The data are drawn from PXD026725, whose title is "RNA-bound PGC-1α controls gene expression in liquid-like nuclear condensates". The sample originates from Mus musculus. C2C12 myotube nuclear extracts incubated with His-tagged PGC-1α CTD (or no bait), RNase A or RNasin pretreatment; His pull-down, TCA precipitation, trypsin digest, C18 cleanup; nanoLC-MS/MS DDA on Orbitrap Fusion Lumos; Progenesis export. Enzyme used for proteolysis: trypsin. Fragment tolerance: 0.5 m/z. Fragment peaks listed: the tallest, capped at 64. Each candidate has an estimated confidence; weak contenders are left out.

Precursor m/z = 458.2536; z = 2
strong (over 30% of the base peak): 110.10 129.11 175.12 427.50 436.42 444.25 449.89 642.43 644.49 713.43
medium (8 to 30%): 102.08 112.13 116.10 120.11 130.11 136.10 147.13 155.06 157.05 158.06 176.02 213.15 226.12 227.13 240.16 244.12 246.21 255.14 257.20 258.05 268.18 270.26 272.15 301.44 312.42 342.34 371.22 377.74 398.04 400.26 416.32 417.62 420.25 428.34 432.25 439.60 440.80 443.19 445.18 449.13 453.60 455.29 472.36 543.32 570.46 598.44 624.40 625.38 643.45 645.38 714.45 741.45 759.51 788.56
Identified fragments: 175.12 is y1 +R, 472.36 is y4 +PTV, 543.32 is y5 +A, 644.49 is y6 +T, 759.51 is y7 +D, 272.15 is b2 +RD, 444.25 is b4 +TA, 642.43 is b6 +PT, 741.45 is b7 +V, 257.20 is y2-NH3, 455.29 is y4-NH3, 255.14 is b2-NH3, 624.40 is b6-H2O, 129.11 is a1, 244.12 is a2, 445.18 is b4 13C, 643.45 is b6 13C, 645.38 is y6 13C
Possible identities:
* RDTAPTVR, 99%
Mass error: -0.8 ppm; Share of listed intensity explained: 36%; Backbone bonds with an ion: 6 of 7; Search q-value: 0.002; Protein match: VCP nuclear cofactor family member 1 (Vcf1, A2A6P4); Residues: 45-52; Organism: Mus musculus; Neutral mass: 914.493 Da